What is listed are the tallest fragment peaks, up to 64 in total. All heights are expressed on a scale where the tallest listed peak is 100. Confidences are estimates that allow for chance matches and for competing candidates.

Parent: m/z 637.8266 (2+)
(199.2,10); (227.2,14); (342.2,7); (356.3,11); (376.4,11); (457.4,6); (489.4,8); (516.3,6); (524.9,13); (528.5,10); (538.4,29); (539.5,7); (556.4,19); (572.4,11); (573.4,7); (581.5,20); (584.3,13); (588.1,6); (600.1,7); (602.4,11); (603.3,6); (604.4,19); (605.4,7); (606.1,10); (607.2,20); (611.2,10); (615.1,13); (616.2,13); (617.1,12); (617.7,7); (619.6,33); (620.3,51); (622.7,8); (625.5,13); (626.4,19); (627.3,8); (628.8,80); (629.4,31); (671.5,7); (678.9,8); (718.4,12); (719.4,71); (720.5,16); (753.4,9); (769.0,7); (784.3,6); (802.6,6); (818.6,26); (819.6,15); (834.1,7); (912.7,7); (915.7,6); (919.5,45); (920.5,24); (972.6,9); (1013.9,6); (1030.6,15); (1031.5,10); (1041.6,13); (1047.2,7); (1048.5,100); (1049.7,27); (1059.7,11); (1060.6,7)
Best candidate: ILETVDN[Deamidated]LNDK
Confidence: 0.95
Modified residues: deamidation on N7
Elemental formula: C54H91N13O22
Precursor mass error: -1.2 ppm
Share of listed intensity explained: 53%
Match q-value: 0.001
Precursor neutral mass: 1273.639 Da
Residues the ladder does not order: N9-K11
Fragment assignments: 199.2 -> a(2); 227.2 -> b(2); 356.3 -> b(3); 376.4 -> y(3); 457.4 -> b(4); 489.4 -> y(4); 524.9 -> y(9)++; 538.4 -> b(5)-H2O; 539.5 -> b(5)-H2O isotope; 556.4 -> b(5); 581.5 -> y(10)++; 604.4 -> y(5); 605.4 -> y(5) isotope; 628.8 -> parent-H2O++; 671.5 -> b(6); 719.4 -> y(6); 720.5 -> y(6) isotope; 818.6 -> y(7); 819.6 -> y(7) isotope; 919.5 -> y(8); 920.5 -> y(8) isotope; 1048.5 -> y(9)

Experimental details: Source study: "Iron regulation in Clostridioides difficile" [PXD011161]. The biological source of the sample is Clostridioides difficile 050-P50-2011. Sample details: material: cells (cytoplasmic proteome); genotype: wild type; treatment: low iron; dose: 0.2 µM iron; time: exponential growth phase; medium: Clostridium difficile minimal medium (CDMM). Proteolysis: trypsin. Instrument: LTQ Orbitrap Elite (fragmentation by CID). Fragment masses are of low resolution, good to about 0.5 m/z.